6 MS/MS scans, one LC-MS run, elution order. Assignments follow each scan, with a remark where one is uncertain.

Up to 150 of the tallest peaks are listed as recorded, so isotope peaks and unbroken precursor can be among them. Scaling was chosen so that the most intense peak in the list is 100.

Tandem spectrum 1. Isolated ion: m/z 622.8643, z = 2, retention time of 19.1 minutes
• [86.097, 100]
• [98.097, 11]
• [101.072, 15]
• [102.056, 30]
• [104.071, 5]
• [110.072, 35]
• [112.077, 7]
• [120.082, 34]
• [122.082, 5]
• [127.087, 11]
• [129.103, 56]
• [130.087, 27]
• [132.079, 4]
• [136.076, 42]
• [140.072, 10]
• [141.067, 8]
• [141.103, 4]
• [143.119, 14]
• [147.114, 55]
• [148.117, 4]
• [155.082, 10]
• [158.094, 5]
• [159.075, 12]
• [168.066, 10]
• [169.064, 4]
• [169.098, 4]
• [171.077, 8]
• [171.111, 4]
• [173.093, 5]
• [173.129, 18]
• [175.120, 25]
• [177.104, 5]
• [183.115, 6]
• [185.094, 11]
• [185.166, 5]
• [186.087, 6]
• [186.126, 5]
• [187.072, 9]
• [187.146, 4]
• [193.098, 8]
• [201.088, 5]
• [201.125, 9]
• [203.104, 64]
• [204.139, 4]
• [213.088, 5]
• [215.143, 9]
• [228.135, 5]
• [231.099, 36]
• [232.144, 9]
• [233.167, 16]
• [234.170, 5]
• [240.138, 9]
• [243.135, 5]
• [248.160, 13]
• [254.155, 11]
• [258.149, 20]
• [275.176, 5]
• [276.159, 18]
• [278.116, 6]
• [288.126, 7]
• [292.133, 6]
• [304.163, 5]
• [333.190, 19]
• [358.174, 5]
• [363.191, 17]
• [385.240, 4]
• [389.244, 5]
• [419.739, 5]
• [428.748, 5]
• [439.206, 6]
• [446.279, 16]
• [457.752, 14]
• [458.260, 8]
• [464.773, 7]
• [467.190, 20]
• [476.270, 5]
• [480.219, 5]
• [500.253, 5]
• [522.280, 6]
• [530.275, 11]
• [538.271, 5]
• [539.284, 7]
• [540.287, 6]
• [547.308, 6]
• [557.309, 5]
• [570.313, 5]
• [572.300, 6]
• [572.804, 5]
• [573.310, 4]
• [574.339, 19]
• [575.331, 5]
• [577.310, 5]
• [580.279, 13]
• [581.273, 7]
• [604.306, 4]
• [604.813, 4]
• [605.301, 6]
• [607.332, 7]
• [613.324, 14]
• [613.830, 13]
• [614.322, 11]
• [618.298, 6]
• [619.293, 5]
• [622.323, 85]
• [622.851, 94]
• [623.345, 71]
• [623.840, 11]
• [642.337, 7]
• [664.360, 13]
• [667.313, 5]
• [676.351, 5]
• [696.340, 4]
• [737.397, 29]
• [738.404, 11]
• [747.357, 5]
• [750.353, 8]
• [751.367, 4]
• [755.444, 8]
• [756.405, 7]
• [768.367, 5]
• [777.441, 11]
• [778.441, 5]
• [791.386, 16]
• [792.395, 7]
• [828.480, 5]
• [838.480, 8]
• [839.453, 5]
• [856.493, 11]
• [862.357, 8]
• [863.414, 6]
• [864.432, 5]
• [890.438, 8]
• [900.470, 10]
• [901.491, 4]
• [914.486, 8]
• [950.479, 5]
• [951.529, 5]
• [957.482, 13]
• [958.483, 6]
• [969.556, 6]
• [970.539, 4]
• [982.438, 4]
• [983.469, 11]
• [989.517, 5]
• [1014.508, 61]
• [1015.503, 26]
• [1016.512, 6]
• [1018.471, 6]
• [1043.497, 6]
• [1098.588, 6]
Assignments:
Imm-L/I 86.097
Imm-Q 101.072
Imm-E 102.056
y1-H2O 129.103
y1-NH3 130.087
y1 147.114
y1 isotope 148.117
y2-H2O 258.149
y2 276.159
b3 385.240
y3 389.244
b7-H2O^2+ 419.739
b7^2+ 428.748
b8-H2O^2+ 476.270
b5 642.337
b6 755.444
b7-H2O 838.480
b7-NH3 839.453
b7 856.493
b8 969.556
y8 989.517
b9 1098.588
Ranking:
1. K[Methyl]IEEQLTLEK (fairly confident, 85%)

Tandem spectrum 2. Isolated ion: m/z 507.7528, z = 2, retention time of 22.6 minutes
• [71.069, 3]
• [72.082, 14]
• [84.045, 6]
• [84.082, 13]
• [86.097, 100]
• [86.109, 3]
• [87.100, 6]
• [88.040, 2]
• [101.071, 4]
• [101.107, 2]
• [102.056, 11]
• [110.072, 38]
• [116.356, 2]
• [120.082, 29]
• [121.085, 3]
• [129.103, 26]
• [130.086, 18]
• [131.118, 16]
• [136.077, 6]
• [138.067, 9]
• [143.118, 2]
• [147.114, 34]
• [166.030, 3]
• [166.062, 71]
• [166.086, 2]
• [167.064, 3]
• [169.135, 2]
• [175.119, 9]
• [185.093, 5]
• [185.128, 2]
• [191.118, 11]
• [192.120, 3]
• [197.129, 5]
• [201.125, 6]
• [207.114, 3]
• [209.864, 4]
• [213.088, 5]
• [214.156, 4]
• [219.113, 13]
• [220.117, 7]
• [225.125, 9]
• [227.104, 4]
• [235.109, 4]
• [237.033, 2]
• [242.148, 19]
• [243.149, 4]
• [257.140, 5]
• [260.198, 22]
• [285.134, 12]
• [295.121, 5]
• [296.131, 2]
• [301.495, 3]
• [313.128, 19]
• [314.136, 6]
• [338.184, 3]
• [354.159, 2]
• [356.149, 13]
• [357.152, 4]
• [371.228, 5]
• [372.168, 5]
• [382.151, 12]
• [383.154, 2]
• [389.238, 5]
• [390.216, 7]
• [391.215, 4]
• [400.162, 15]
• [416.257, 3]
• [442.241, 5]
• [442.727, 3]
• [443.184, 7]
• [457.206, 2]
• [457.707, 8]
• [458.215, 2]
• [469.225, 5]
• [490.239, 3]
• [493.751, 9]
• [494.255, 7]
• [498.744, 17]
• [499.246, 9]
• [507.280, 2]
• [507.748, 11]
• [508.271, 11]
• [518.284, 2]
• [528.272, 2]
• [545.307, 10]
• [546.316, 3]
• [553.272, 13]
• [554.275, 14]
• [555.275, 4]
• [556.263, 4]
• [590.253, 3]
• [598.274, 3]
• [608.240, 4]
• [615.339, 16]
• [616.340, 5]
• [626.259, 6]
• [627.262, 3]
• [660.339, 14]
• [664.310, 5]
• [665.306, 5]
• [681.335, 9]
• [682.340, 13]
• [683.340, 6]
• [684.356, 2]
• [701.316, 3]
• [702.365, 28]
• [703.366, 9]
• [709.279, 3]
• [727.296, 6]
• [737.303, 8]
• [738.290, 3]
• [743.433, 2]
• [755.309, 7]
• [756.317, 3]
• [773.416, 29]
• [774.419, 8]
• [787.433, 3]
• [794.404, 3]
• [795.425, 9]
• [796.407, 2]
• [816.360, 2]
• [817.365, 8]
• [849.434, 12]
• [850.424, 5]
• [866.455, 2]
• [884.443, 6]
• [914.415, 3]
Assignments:
Imm-E-H2O 84.045
Imm-K-NH3 84.082
Imm-L/I 86.097
Imm-L/I isotope 87.100
Imm-K 101.107
Imm-E 102.056
Imm-H 110.072
Imm-F 120.082
Imm-F isotope 121.085
y1-H2O 129.103
y1-NH3 130.086
a1 138.067
y1 147.114
b1 166.062
b1 isotope 167.064
int SP 185.093
int FS-CO 207.114
int PE 227.104
int FS 235.109
y2 260.198
a2 285.134
b2-H2O 295.121
b2 313.128
int SPE 314.136
int PEE 356.149
int PEE isotope 357.152
y3-H2O 371.228
a3 372.168
b3-H2O 382.151
b3-H2O isotope 383.154
y3 389.238
b3 400.162
parent-H2O^2+ 498.744
parent-H2O^2+ isotope 499.246
parent^2+ 507.748
y4 518.284
b5-H2O 608.240
y5 615.339
y5 isotope 616.340
b5 626.259
b5 isotope 627.262
y6-H2O 684.356
y6 702.365
y6 isotope 703.366
b6-H2O 737.303
b6 755.309
b6 isotope 756.317
y7 849.434
Ranking:
1. [Formyl]-HFSPEELK (fairly confident, 90%)

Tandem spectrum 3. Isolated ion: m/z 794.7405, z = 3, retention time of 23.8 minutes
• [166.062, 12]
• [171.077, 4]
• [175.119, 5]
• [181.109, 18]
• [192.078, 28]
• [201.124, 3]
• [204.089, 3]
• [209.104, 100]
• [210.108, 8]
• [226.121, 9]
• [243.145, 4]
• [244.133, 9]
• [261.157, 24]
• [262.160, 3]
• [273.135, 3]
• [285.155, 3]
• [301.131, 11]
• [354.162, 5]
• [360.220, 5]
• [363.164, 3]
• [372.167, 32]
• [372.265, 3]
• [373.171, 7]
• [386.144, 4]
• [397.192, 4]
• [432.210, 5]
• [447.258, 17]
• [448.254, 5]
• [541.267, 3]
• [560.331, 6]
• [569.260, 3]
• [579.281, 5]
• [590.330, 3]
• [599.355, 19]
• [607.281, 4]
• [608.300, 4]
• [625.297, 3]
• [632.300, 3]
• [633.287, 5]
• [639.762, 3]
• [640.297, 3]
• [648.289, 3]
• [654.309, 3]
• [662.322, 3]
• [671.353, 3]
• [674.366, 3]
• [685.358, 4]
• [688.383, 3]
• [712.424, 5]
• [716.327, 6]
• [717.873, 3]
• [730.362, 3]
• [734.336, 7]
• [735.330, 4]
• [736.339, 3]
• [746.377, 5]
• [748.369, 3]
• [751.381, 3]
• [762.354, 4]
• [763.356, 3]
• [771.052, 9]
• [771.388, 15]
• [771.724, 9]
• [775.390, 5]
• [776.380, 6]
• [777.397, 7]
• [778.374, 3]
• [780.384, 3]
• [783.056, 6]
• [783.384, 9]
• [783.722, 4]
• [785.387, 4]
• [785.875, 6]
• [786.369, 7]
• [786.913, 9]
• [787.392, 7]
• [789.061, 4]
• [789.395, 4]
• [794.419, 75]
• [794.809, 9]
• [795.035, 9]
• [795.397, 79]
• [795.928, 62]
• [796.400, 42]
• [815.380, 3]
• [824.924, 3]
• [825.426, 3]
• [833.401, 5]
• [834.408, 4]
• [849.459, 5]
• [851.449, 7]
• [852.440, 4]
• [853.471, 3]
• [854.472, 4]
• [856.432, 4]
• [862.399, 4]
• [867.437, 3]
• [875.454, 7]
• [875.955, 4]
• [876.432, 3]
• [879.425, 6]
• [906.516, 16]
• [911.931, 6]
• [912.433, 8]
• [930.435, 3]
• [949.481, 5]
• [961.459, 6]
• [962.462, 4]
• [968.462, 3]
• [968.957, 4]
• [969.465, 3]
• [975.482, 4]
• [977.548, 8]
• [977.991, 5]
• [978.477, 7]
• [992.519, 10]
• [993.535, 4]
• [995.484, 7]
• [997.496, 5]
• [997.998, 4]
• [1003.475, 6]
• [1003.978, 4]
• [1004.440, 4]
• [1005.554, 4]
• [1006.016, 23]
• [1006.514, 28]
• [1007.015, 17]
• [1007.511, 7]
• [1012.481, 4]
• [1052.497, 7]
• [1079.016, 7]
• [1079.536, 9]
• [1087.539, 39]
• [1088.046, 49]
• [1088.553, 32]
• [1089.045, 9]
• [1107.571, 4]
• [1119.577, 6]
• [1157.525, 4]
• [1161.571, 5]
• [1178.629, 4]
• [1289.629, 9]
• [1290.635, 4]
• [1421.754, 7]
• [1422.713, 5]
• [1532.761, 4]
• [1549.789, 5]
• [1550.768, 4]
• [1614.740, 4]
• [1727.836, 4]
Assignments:
a2 181.109
int TV 201.124
b2 209.104
b2 isotope 210.108
y2-H2O 243.145
y2-NH3 244.133
y2 261.157
y2 isotope 262.160
int HY-CO 273.135
int HY 301.131
b3-H2O 354.162
y3 360.220
int GGFT 363.164
b3 372.167
b3 isotope 373.171
y4 447.258
y5 560.331
b6 633.287
b7-H2O 716.327
b7 734.336
y20^3+ 771.052
y20^3+ isotope 771.388
y20^3+ 2nd isotope 771.724
y13^2+ 775.390
parent-NH3^3+ 789.061
parent-NH3^3+ isotope 789.395
b8-H2O 815.380
y14^2+ 824.924
y14^2+ isotope 825.426
b8 833.401
b8 isotope 834.408
y7 851.449
y15^2+ 875.454
y15^2+ isotope 875.955
b16^2+ 911.931
b16^2+ isotope 912.433
b9 961.459
b9 isotope 962.462
b17^2+ 968.462
b17^2+ isotope 968.957
b17^2+ 2nd isotope 969.465
y18-NH3^2+ 997.496
y18-NH3^2+ isotope 997.998
b18-NH3^2+ 1003.475
b18-NH3^2+ isotope 1003.978
y18^2+ 1006.016
y18^2+ isotope 1006.514
y18^2+ 2nd isotope 1007.015
y18^2+ 3rd isotope 1007.511
b19-H2O^2+ 1052.497
y19-NH3^2+ 1079.016
y19^2+ 1087.539
y19^2+ isotope 1088.046
y19^2+ 2nd isotope 1088.553
y19^2+ 3rd isotope 1089.045
y12 1421.754
y13-NH3 1532.761
y13 1549.789
Ranking:
1. AHYGGFTVQNEANK[Methyl]YQISVNK (leaning, 65%)
2. AHYGGFTVQNE[Methyl]ANKYQISVNK (doubtful, 20%)
The doubt is over which residue is modified.

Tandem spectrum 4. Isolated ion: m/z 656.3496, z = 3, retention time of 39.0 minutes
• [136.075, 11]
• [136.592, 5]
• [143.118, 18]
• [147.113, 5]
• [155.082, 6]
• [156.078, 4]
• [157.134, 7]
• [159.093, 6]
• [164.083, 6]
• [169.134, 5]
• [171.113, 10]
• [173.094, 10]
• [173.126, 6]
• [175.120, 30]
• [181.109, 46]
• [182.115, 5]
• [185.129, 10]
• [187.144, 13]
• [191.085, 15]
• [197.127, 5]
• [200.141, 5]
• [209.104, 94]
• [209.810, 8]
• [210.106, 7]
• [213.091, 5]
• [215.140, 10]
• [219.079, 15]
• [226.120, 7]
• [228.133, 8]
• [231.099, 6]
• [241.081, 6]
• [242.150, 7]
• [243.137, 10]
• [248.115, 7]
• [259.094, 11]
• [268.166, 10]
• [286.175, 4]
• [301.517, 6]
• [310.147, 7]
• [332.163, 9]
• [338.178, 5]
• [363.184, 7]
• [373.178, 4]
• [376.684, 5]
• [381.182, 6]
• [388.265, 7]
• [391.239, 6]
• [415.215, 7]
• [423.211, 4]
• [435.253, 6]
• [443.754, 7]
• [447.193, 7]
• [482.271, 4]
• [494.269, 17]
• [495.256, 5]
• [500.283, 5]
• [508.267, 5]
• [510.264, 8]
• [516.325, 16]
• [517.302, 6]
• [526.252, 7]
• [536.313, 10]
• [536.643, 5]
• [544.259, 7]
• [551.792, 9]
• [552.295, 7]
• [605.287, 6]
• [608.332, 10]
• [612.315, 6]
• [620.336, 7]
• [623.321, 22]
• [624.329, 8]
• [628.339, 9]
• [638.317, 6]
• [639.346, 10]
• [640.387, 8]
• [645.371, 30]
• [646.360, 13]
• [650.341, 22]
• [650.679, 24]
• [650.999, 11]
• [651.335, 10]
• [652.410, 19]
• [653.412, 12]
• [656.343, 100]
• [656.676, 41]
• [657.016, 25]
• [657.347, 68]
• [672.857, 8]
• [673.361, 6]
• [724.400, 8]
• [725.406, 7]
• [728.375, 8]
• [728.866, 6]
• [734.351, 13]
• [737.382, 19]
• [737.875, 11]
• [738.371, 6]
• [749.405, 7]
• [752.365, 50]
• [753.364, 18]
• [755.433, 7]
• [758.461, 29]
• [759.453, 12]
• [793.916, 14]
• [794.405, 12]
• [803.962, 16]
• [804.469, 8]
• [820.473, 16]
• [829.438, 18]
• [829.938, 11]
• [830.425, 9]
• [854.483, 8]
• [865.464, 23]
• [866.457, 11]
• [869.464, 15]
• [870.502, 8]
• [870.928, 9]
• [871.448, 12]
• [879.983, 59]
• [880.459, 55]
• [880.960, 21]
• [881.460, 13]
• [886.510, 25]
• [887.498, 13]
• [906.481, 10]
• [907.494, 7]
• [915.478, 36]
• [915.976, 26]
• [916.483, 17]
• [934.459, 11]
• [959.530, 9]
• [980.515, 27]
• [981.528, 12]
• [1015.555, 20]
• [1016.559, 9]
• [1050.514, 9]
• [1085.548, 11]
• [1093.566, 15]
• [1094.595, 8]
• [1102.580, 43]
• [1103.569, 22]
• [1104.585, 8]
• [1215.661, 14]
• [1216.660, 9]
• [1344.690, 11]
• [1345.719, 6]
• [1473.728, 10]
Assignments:
int AL-CO 157.134
y1 175.120
a2 181.109
a2 isotope 182.115
int AL 185.129
b2 209.104
b2 isotope 210.106
int QL 242.150
int TAL-H2O 268.166
int TAL 286.175
b3 310.147
b4-H2O 363.184
b7^2+ 376.684
b4 381.182
y3 388.265
int TALE 415.215
y7^2+ 443.754
b5 494.269
y4 516.325
y9^2+ 551.792
y9^2+ isotope 552.295
b11^2+ 605.287
y10^2+ 608.332
b6 623.321
b6 isotope 624.329
y5-NH3 628.339
y5 645.371
parent-H2O^3+ 650.341
parent-H2O^3+ isotope 650.679
parent^3+ 656.343
parent^3+ isotope 656.676
parent^3+ 2nd isotope 657.016
y11^2+ 672.857
y11^2+ isotope 673.361
y12-H2O^2+ 728.375
y12-NH3^2+ 728.866
b7-H2O 734.351
y12^2+ 737.382
b7 752.365
b7 isotope 753.364
y6 758.461
y13^2+ 793.916
y14^2+ 829.438
y14^2+ isotope 829.938
y7-NH3 869.464
y15-NH3^2+ 871.448
y15^2+ 879.983
y7 886.510
y16-H2O^2+ 906.481
y16^2+ 915.478
y16^2+ isotope 915.976
y16^2+ 2nd isotope 916.483
b9-H2O 934.459
y8 1015.555
y8 isotope 1016.559
y9-NH3 1085.548
y9 1102.580
y10 1215.661
y10 isotope 1216.660
y11 1344.690
y12 1473.728
Ranking:
1. HATALEELSEQLEQAK[Methyl]R (fairly confident, 90%)

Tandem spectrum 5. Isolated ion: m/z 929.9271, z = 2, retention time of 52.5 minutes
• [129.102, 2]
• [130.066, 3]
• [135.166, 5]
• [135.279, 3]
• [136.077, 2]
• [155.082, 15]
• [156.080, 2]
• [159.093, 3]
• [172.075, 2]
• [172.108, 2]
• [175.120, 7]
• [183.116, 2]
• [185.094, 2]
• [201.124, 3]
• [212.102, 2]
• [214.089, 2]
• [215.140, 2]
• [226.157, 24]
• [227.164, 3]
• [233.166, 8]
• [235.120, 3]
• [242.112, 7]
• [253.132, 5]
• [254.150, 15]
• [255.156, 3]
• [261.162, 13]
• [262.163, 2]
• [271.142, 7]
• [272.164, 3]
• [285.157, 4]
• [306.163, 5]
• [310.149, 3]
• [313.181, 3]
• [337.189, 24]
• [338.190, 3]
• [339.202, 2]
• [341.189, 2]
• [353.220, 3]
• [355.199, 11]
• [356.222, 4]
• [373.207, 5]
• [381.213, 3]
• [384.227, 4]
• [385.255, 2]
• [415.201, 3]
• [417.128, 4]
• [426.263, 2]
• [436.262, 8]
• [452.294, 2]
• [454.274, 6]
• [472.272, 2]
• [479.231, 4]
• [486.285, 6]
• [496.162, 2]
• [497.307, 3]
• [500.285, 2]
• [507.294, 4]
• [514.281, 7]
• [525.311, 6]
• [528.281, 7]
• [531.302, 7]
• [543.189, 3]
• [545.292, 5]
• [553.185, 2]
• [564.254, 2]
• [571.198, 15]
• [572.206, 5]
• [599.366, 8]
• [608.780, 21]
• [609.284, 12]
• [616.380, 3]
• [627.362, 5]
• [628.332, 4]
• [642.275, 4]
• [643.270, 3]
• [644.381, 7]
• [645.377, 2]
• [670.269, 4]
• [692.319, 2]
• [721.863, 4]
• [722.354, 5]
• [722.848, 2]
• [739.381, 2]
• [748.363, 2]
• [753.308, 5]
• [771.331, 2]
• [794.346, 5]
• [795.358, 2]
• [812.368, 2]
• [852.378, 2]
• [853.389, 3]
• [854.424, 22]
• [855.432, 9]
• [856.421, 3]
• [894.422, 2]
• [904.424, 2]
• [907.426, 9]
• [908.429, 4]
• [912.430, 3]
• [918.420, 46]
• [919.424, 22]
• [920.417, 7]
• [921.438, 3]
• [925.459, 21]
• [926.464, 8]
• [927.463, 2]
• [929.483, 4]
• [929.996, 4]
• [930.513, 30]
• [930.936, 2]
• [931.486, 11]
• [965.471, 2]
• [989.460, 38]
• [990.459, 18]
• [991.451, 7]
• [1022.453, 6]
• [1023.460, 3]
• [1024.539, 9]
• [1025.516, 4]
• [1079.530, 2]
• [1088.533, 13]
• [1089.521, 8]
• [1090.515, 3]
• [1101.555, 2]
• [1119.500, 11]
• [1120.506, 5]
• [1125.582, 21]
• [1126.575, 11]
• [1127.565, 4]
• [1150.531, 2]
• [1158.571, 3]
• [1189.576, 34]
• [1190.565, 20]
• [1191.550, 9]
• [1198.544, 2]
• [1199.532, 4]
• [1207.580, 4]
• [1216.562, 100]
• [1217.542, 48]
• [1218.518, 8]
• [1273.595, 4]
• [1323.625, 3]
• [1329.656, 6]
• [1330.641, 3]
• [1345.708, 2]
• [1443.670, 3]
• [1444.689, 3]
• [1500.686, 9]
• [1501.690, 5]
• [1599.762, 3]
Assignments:
Imm-W 159.093
y1 175.120
int PGV 254.150
int PGV isotope 255.156
int TVA 272.164
int PGVT 355.199
y3 385.255
b3 417.128
b4-H2O 496.162
y4 545.292
b5-H2O 553.185
b5 571.198
b5 isotope 572.206
a6 642.275
b6 670.269
y5 692.319
y13^2+ 721.863
b7-H2O 753.308
b8-H2O 852.378
y7-CH4SO 854.424
y7-CH4SO isotope 855.432
y7 918.420
y7 isotope 919.424
y8-CH4SO 925.459
y8-CH4SO isotope 926.464
y8-CH4SO 2nd isotope 927.463
y8 989.460
y8 isotope 990.459
y9 1088.533
y10-CH4SO 1125.582
y10 1189.576
Ranking:
1. C[Pyro-carbamidomethyl]WSPGVTVAPEM[Oxidation]C[Carbamidomethyl]PIR (tentative, 60%)
2. C[Pyro-carbamidomethyl]WSPGVTVAP[Oxidation]EMC[Carbamidomethyl]PIR (doubtful, 5%)
The doubt is over which residue is modified.

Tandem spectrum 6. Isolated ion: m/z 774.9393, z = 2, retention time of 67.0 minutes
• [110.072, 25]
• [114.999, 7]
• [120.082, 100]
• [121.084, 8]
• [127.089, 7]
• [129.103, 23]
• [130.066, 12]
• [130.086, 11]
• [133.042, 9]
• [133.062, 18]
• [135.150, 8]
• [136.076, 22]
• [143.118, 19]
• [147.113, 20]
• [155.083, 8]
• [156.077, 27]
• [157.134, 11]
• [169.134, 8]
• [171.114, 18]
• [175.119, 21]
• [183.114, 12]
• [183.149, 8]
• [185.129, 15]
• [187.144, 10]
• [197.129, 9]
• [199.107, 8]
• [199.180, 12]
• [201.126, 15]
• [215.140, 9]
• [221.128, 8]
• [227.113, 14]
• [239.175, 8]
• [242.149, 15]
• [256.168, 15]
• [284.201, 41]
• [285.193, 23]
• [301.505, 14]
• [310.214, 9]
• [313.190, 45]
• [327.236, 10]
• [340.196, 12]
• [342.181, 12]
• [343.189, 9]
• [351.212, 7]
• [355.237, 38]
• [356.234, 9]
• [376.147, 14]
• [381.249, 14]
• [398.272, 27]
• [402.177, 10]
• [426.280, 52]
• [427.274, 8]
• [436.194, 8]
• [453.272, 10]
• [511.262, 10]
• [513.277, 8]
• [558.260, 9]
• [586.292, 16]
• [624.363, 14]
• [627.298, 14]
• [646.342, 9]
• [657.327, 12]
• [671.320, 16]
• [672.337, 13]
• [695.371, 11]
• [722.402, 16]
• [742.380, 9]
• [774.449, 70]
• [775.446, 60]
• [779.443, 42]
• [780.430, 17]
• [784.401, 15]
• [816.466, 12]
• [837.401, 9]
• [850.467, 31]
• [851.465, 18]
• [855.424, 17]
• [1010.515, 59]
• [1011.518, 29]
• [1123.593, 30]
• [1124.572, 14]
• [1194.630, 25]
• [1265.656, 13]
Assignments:
Imm-H 110.072
Imm-C(cam) 133.042
a2 143.118
y1 156.077
b2 171.114
y2 227.113
int IAA 256.168
b3 284.201
y3 340.196
b4 355.237
b5 426.280
y8 779.443
y9 850.467
y9 isotope 851.465
y10 1010.515
y10 isotope 1011.518
y11 1123.593
y12 1194.630
y13 1265.656
Ranking:
1. GLIAAIC[Carbamidomethyl]AGPTALLAH (confident, 99%)

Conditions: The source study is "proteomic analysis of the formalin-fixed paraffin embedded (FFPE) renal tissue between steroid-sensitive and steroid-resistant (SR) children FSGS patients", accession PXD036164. Origin (species): Homo sapiens. Conditions of this sample: material: kidney biopsy, formalin-fixed paraffin-embedded; clinical group: focal segmental glomerulosclerosis (children). The proteins were cleaved with trypsin. These are HCD spectra acquired on Q Exactive HF.